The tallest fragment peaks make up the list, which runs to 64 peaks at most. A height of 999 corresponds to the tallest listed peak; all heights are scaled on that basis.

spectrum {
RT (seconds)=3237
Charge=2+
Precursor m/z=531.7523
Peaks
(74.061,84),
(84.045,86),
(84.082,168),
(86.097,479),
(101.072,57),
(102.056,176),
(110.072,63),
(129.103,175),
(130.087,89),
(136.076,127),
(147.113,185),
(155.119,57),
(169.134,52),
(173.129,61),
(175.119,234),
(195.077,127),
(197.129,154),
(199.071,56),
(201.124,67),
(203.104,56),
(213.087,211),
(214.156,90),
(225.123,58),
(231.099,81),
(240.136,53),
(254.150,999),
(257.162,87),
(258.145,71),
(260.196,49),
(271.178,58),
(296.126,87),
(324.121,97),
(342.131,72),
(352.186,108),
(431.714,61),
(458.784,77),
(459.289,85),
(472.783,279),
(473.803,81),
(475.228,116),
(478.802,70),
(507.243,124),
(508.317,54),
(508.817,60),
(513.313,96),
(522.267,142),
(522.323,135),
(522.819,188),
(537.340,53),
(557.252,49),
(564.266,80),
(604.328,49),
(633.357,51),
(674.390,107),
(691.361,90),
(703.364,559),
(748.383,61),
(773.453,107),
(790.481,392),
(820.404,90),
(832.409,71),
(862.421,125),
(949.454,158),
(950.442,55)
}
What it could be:
1. (ac)-STEPVSASDK	high
PTMs: acetylation on the N-terminus | Chemical formula: C43H71N11O20 | Precursor mass error: +2.2 ppm | Species: Saccharomyces cerevisiae | Observed mass: 1061.490 Da
Matched peaks: y1 = 147.11; y5 = 507.24; y7 = 703.36; y7(2+) = 352.19; y8 = 832.41; b2 = 231.10; y1-H2O = 129.10; y1-NH3 = 130.09; b2-H2O = 213.09; b3-H2O = 342.13; a1 = 102.06; a2 = 203.10; internal VSA-H2O = 240.14; internal VSA = 258.15; immonium T = 74.06; immonium E-H2O = 84.05; immonium K-NH3 = 84.08

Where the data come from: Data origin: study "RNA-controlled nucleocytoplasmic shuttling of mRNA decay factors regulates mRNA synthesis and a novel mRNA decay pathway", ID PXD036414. Taxon: Saccharomyces cerevisiae. Sample conditions: treatment: anti-FLAG pull-down (bait Xrn1-FLAG); extract: SDS-PAGE in-gel tryptic digest. The protease used was trypsin. MS instrument: Q Exactive | fragmentation: HCD.